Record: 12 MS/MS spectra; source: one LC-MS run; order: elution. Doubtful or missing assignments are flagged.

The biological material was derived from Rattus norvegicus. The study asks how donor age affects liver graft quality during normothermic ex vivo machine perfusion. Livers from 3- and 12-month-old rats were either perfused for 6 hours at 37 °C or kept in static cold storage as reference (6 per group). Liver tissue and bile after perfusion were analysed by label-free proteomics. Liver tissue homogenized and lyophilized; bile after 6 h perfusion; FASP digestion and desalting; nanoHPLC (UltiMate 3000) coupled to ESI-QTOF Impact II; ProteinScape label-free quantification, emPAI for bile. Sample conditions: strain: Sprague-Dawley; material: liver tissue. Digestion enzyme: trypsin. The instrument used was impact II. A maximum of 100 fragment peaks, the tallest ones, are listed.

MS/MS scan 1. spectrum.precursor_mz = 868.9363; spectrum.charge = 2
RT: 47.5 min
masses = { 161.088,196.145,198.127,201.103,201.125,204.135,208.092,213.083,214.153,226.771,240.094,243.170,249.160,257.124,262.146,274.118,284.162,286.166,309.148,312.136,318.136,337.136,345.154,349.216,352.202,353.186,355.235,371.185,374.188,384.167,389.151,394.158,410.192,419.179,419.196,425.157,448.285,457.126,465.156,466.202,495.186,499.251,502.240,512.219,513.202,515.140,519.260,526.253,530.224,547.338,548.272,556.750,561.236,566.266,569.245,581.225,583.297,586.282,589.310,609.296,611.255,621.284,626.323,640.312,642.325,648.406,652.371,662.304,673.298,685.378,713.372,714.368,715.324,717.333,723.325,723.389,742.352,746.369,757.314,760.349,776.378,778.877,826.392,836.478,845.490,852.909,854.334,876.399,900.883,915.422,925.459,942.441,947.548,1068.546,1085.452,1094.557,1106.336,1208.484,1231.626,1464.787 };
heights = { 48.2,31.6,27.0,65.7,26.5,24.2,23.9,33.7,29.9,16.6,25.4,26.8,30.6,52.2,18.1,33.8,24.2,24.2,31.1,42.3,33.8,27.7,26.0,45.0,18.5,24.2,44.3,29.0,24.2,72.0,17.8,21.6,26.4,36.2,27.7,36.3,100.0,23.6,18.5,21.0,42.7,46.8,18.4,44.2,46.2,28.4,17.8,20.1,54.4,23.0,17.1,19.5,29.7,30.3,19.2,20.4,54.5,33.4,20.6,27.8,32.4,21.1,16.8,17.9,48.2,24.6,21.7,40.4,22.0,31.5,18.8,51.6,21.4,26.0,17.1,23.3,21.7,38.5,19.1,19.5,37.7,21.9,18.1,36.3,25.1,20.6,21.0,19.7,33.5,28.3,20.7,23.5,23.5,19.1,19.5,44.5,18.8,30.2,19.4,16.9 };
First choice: WSQQIEESTTVVTTK, 65%
Fragment matches:
274.118 → b2
374.188 → a3
384.167 → b3-H2O
448.285 → y4
512.219 → b4-H2O
513.202 → b4-NH3
547.338 → y5
723.389 → y13-H2O²⁺
836.478 → y8
1094.557 → y10

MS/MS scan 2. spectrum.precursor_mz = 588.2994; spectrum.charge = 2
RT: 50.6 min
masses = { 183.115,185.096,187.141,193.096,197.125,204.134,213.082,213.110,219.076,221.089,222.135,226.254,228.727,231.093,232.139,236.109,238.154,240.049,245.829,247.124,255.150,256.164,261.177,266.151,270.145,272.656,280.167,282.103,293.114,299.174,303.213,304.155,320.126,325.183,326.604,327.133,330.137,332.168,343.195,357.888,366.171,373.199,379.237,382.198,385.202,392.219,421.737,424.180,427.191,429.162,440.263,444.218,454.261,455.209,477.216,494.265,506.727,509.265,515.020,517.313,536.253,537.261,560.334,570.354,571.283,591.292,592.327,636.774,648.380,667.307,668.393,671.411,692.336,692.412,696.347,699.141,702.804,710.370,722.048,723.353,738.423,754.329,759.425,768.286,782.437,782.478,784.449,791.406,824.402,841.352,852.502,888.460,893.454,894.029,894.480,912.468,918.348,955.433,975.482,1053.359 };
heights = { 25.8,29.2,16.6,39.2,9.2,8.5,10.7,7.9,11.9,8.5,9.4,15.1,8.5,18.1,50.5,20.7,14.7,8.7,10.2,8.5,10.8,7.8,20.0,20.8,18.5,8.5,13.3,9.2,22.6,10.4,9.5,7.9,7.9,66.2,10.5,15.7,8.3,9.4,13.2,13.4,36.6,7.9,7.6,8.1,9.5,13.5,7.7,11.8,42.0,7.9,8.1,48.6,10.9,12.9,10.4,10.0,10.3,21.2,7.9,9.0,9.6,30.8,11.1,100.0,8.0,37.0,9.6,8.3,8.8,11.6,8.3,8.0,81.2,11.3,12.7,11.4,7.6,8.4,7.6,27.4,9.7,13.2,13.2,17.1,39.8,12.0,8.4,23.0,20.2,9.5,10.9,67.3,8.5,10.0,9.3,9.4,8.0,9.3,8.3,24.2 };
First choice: LSSPVTFPDGR, 90%
PTMs: none
Termini: one end was not made by the enzyme
Fragment matches:
183.115 → b2-H2O
232.139 → y2
270.145 → b3-H2O
330.137 → y3-NH3
385.202 → b4
427.191 → y4-NH3
444.218 → y4
591.292 → y5
692.336 → y6
791.406 → y7
888.460 → y8
975.482 → y9

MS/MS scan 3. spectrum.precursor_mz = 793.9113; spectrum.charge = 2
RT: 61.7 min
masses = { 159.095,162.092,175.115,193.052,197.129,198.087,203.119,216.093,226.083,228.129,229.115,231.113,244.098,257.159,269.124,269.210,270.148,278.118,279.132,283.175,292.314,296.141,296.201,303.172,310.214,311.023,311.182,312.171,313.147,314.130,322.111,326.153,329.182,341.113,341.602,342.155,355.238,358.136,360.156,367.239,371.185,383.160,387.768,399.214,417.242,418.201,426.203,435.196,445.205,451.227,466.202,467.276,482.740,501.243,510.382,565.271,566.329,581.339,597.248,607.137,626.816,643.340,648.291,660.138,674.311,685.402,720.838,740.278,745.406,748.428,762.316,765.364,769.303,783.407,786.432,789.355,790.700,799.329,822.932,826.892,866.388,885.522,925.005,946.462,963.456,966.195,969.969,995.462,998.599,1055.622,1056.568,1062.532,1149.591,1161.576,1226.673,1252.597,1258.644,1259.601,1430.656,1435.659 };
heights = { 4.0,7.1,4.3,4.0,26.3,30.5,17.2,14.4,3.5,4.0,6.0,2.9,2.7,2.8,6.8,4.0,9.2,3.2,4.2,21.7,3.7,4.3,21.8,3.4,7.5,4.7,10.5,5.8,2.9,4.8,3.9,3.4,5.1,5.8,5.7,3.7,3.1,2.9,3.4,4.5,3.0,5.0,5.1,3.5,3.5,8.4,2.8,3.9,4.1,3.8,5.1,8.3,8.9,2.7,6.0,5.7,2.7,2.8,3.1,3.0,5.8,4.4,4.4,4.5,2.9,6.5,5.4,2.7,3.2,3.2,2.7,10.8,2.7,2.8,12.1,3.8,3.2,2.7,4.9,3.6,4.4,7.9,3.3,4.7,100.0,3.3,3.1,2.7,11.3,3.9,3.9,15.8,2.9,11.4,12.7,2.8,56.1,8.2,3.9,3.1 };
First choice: GGTIPVVPTAEFQDR, 99%
PTMs: none
Termini: one end was not made by the enzyme
Fragment matches:
198.087 → b3-H2O
310.214 → int IPV
329.182 → b4
418.201 → y3
565.271 → y4
674.311 → int PTAEFQ
765.364 → y6
866.388 → y7
963.456 → y8
1062.532 → y9
1161.576 → y10
1258.644 → y11

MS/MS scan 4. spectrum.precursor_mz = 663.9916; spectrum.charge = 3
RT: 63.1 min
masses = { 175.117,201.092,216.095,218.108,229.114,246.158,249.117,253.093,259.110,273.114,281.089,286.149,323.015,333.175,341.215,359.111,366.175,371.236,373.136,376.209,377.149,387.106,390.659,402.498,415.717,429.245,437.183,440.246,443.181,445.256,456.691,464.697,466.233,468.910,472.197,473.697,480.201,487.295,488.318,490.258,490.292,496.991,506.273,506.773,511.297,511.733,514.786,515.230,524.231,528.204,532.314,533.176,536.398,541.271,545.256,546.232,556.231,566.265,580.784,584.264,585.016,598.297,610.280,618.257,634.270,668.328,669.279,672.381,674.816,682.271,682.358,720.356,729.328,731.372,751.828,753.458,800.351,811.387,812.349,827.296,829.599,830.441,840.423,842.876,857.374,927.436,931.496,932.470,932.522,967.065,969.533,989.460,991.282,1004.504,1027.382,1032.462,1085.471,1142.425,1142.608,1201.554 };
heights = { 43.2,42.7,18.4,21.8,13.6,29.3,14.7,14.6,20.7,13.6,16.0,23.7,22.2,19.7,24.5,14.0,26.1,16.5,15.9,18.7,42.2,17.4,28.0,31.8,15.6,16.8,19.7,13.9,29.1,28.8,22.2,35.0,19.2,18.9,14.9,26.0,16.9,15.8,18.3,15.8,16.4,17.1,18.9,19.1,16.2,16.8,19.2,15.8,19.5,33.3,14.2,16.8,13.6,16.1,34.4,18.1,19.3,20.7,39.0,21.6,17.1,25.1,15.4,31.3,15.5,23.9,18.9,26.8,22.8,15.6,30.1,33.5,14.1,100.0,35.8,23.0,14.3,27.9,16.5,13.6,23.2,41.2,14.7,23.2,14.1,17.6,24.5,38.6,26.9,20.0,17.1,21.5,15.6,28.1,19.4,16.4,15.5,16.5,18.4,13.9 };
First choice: NTDNTLGTEITVEDQLAR, 75%
Fragment matches:
175.117 → y1
216.095 → b2
246.158 → y2
415.717 → y7²⁺
487.295 → y4
528.204 → b5-H2O
731.372 → y6
800.351 → b8-NH3
830.441 → y7
931.496 → y8

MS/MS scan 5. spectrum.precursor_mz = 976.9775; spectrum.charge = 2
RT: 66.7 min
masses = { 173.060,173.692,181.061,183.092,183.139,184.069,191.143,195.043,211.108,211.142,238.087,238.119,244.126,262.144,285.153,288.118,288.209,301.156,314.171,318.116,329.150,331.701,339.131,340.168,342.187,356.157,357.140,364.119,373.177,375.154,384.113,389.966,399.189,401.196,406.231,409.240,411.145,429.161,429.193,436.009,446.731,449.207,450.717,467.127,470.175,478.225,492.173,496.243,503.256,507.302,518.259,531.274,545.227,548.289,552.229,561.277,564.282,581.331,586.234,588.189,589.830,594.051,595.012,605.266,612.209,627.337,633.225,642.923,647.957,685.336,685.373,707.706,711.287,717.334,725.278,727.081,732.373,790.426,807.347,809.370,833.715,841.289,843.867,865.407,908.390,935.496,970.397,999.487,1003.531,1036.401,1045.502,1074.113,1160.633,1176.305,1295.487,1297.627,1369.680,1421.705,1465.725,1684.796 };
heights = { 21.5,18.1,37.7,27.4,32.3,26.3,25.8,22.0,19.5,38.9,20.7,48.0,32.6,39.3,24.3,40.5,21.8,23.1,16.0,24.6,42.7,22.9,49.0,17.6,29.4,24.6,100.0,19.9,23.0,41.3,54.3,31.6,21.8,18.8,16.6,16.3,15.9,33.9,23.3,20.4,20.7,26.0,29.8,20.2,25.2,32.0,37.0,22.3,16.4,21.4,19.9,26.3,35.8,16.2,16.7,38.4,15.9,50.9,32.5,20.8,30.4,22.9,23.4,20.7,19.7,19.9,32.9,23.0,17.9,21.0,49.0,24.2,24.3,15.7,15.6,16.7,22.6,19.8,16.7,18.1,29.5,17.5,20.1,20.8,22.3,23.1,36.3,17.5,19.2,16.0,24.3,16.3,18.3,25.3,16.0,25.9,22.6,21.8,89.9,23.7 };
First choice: ESSALPAGQLTSLSDYASR, 55%
Fragment matches:
357.140 → b4-H2O
375.154 → b4
496.243 → y4
999.487 → y9
1297.627 → y12
1465.725 → y14

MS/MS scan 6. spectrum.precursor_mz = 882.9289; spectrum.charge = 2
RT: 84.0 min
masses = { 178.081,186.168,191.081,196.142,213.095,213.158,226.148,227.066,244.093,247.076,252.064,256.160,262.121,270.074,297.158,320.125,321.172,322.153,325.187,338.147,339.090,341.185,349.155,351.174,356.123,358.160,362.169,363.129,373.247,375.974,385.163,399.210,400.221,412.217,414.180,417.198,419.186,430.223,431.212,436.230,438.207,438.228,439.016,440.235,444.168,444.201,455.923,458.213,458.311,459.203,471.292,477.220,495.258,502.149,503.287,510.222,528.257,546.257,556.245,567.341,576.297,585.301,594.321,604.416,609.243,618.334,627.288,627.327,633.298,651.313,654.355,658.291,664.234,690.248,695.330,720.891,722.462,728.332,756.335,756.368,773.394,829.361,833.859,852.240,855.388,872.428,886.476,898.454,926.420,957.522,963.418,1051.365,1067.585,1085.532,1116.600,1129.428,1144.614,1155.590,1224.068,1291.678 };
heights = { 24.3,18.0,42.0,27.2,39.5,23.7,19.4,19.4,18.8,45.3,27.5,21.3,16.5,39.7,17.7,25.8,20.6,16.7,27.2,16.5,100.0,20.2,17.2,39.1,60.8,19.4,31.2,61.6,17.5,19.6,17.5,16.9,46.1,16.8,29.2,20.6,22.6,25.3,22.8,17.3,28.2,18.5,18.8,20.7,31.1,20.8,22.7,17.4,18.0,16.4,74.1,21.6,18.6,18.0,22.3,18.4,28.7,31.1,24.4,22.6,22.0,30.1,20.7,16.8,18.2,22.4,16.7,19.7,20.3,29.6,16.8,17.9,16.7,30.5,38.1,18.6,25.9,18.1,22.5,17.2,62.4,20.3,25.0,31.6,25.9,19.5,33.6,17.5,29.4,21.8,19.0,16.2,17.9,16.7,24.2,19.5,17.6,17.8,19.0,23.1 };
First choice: [+43.0058]-FGDLSSASAIMGNPQVK, 40%
Fragment matches:
191.081 → b1
363.129 → b3
471.292 → y4
756.368 → y7-NH3
773.394 → y7
886.476 → y8
957.522 → y9

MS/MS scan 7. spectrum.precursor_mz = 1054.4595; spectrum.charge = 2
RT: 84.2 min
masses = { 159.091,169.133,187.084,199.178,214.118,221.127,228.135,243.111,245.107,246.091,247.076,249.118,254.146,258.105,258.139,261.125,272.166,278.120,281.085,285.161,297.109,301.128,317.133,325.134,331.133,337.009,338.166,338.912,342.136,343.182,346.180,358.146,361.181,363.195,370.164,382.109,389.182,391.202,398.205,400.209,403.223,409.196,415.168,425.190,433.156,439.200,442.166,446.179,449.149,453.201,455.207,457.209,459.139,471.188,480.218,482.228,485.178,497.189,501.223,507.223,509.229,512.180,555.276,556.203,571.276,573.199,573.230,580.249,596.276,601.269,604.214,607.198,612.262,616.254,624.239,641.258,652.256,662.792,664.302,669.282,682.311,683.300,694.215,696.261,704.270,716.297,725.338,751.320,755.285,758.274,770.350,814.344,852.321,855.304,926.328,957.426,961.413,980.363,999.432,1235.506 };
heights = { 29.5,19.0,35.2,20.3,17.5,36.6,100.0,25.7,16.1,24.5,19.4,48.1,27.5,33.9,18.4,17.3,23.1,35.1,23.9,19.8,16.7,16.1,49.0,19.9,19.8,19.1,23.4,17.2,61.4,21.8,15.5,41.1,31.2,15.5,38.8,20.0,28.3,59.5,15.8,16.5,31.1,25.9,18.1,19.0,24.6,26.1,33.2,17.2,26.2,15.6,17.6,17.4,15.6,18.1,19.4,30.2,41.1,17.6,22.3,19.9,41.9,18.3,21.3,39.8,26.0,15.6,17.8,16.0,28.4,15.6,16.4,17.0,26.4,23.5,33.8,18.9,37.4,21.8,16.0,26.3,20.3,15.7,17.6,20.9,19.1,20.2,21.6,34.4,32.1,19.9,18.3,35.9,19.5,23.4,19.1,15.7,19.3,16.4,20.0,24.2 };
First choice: INYYDMNAANVGWNGSTFA, 45%
Fragment matches:
159.091 → Imm-W
228.135 → b2
338.166 → y3
391.202 → b3
482.228 → y5
596.276 → y6
652.256 → b5-NH3
669.282 → b5

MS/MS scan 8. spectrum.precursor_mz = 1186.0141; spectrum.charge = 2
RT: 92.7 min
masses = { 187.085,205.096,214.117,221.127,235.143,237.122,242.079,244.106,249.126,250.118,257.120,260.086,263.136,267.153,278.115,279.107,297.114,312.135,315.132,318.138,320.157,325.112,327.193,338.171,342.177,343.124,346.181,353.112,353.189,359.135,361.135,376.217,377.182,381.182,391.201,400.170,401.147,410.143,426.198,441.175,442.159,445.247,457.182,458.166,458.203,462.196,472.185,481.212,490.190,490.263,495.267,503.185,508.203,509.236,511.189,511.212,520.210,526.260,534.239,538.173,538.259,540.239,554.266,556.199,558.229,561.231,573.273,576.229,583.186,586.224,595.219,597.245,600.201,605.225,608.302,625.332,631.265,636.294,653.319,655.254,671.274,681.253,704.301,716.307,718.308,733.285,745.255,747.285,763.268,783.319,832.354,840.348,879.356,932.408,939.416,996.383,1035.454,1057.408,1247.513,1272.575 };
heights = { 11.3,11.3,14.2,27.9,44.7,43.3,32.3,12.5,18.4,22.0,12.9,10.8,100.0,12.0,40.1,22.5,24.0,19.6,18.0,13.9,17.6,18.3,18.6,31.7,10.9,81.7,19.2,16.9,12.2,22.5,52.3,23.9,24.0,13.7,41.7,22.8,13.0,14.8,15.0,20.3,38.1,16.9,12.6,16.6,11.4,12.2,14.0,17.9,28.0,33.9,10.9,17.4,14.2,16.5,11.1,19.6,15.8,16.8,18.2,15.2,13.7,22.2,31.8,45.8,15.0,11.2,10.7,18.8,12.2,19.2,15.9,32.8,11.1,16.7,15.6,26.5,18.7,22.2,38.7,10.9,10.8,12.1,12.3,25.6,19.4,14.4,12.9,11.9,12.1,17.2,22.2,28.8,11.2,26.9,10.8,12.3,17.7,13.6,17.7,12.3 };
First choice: VYINYYDMNAANVGWN[+0.9840]GSTFA, 98%
PTMs: deamidation on N16
Fragment matches:
235.143 → a2
237.122 → y2
260.086 → int N[+0.9840]GS
263.136 → b2
320.157 → y3-H2O
338.171 → y3
342.177 → int ANVG
359.135 → int GWN[+0.9840]
361.135 → int N[+0.9840]GST
376.217 → b3
441.175 → int NYY
442.159 → int YYD
458.203 → int VGWN[+0.9840]
490.263 → b4
556.199 → int NYYD
597.245 → y6
625.332 → a5
636.294 → b5-NH3
653.319 → b5
783.319 → y7
840.348 → y8
939.416 → y9
1035.454 → y10-H2O
1247.513 → b10

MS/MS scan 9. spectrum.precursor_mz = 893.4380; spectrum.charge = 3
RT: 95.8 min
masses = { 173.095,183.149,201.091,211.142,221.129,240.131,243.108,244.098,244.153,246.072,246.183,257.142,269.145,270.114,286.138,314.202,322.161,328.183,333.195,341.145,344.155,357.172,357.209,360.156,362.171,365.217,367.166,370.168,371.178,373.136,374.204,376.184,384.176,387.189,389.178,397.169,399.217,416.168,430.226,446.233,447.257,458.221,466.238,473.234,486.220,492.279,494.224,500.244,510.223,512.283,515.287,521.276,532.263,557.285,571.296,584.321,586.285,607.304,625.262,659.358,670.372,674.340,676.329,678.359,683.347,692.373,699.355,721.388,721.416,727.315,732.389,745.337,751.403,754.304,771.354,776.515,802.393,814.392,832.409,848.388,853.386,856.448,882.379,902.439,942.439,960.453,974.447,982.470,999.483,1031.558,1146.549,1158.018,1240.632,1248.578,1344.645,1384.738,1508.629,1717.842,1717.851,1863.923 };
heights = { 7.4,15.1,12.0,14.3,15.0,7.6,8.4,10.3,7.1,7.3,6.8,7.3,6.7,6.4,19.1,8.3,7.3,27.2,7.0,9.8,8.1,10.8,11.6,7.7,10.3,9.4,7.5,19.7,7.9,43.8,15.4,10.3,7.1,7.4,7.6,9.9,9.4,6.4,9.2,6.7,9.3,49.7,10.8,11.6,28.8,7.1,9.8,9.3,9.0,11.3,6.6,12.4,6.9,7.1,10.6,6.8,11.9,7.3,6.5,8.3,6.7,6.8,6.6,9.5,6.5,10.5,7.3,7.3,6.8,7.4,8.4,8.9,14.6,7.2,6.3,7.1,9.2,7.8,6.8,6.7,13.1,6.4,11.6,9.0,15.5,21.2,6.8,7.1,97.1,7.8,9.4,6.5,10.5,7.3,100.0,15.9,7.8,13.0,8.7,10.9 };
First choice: AEDGIVLDFPLYPTFPQDFHEVK isolated at M+1, 99%
PTMs: none
Fragment matches:
173.095 → a2
201.091 → b2
246.183 → y2
286.138 → int DGI
341.145 → int PQD
357.209 → y3-H2O
360.156 → int DFP
362.171 → int YPT
373.136 → b4
374.204 → int PLY
376.184 → int LDF
458.221 → a5
486.220 → b5
500.244 → y8²⁺
512.283 → y4
521.276 → int FPLY
659.358 → y5
802.393 → y13-NH3²⁺
902.439 → y7
942.439 → b9-H2O
960.453 → b9
982.470 → y8-NH3
999.483 → y8
1146.549 → y9
1344.645 → y11
1717.851 → y14

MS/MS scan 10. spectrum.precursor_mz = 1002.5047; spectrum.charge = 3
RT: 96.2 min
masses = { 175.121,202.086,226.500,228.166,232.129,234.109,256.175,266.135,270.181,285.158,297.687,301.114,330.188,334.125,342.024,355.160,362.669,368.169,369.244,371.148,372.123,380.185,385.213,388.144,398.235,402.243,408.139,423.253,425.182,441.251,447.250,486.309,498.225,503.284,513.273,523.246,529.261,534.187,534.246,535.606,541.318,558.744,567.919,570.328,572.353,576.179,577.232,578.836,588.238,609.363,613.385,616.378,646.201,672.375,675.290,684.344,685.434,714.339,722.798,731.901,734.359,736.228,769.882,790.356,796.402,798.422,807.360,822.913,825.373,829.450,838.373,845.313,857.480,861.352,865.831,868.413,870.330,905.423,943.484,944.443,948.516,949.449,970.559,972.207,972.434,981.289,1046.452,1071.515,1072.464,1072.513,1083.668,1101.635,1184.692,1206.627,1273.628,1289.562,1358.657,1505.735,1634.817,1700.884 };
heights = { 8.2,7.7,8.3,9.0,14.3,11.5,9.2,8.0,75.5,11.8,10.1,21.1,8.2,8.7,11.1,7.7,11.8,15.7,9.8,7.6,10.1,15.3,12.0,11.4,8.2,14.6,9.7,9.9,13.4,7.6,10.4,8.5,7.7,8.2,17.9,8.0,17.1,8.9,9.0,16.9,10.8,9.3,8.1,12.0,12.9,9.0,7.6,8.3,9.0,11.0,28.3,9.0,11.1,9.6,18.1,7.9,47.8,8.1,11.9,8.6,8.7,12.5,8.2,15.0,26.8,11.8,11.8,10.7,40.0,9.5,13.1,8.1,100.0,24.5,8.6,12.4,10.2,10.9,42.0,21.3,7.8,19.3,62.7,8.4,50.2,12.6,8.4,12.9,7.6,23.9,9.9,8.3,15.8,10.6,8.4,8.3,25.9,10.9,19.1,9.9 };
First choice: GHTEIDTAFVYANGQSETILGDLGLGLGR isolated at M+1, 55%; GHTEIDTAFVYAN[+0.9840]GQSETILGDLGLGLGR, 35%
The extra dalton could be deamidation or an isotope peak.
Fragment matches under the best match:
175.121 → y1
385.213 → y4-NH3
402.243 → y4
425.182 → b4
572.353 → y6
685.434 → y7
807.360 → b8-H2O
825.373 → b8
857.480 → y9
944.443 → a9
970.559 → y10
972.434 → b9
1071.515 → b10
1072.513 → b10 13C
1083.668 → y11
1184.692 → y12

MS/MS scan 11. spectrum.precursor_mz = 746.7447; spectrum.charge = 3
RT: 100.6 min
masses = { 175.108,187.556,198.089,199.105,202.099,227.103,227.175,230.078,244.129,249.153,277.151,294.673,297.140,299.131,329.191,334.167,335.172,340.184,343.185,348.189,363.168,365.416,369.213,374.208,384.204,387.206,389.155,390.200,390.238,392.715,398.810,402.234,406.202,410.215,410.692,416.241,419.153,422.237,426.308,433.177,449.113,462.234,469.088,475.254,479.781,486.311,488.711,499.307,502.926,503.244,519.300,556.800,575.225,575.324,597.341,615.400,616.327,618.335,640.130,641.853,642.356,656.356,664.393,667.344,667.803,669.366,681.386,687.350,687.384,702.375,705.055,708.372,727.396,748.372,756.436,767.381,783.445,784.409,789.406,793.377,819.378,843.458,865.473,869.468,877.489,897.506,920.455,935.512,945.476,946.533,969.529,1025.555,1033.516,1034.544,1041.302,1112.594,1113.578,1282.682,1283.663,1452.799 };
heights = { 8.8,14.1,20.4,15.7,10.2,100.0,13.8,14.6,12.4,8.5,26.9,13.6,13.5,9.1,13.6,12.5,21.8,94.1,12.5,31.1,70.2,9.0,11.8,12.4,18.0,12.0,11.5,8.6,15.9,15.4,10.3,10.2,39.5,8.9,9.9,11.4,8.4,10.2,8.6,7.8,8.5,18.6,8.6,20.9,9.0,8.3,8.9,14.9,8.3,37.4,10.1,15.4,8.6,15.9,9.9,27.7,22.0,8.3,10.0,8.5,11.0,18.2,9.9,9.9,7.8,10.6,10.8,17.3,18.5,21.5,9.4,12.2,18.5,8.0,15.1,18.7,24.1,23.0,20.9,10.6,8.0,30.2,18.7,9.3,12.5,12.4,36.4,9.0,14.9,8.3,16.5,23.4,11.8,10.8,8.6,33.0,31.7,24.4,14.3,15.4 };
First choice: VAPELYIAVGISGAIQHLAGMK, 90%
PTMs: none
Termini: one end was not made by the enzyme
Fragment matches:
335.172 → y3
384.204 → y7-NH3²⁺
392.715 → y7²⁺
519.300 → y5
556.800 → y11²⁺
641.853 → y13²⁺
642.356 → y13²⁺ 13C
656.356 → y6
767.381 → y7-NH3
783.445 → y16²⁺
784.409 → y7
897.506 → y8
1025.555 → y10
1112.594 → y11
1282.682 → y13
1452.799 → y15

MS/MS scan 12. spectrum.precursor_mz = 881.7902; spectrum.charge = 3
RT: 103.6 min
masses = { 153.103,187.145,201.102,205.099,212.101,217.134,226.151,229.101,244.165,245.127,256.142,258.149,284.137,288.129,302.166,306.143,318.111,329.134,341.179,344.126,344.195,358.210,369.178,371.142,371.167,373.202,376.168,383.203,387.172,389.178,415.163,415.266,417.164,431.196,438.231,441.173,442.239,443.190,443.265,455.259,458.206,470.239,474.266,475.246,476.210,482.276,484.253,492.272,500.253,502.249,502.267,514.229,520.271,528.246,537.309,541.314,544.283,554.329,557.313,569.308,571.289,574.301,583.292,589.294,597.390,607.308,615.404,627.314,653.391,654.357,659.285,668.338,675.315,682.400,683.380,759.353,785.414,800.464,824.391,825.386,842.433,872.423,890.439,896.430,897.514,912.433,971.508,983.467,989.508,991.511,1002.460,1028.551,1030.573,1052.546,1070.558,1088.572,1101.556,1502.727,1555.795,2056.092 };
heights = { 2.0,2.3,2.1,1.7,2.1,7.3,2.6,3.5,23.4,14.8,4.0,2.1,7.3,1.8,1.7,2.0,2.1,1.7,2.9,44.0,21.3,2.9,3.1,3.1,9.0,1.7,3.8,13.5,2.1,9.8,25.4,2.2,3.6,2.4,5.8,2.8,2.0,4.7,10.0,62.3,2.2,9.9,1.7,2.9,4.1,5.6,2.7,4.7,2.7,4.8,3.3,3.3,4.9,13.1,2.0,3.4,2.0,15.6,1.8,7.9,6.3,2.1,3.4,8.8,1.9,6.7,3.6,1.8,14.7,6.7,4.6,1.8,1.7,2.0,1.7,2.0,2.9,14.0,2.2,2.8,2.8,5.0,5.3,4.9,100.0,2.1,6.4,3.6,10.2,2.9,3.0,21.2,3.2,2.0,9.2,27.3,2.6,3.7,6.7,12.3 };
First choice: FGTTISPWVVPMDALMPFVVPNPK, 99%
PTMs: none
Termini: one end was not made by the enzyme
Fragment matches:
205.099 → b2
212.101 → int PN
217.134 → int PF-CO
229.101 → int PM
244.165 → y2
245.127 → int PF
256.142 → int PW-CO
284.137 → int PW
288.129 → b3-H2O
306.143 → b3
318.111 → int MDA
341.179 → y3-NH3
344.126 → int PMD
344.195 → int PFV
358.210 → y3
371.167 → int SPW
376.168 → int MPF
383.203 → int PWV
389.178 → b4-H2O
415.163 → int PMDA
431.196 → int MDAL
438.231 → y4-NH3
443.265 → int PFVV
455.259 → y4
470.239 → int SPWV
482.276 → int PWVV
484.253 → int ISPW
502.267 → b5-H2O
520.271 → b5
528.246 → int PMDAL
537.309 → y5-NH3
554.329 → y5
589.294 → b6-H2O
607.308 → b6
653.391 → y6
654.357 → int PFVVPN
659.285 → int PMDALM
800.464 → y7
872.423 → b8-H2O
890.439 → b8
897.514 → y8
971.508 → b9-H2O
989.508 → b9
1028.551 → y9
1070.558 → b10-H2O
1088.572 → b10
1502.727 → b14
1555.795 → y14